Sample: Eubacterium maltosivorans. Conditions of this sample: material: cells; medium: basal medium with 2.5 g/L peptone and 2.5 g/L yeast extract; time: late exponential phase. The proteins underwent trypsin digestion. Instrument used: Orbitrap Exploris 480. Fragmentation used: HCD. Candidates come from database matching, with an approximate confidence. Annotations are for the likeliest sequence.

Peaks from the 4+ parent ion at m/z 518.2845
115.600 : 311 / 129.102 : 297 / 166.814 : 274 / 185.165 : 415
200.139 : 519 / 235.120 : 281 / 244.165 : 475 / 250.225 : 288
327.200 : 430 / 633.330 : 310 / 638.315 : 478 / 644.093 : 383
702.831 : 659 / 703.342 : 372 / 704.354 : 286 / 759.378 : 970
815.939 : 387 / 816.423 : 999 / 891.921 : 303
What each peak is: 185.17 a2 | 200.14 KA internal | 327.20 b3 | 633.33 y5 | 638.32 y11^2 | 702.83 y12^2 | 759.38 y13^2
Match: IVNILLEEQADKASENKR
Estimated confidence: 90%
Other possibilities: none
Molecular formula: C88H152N26O31
Share of listed intensity explained: 45%
Cleavages seen: 5 of 17
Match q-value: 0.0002
From protein: Histidine--tRNA ligase (hisS, A0A4P9C898)
Protein positions: 329-346
Species: Eubacterium maltosivorans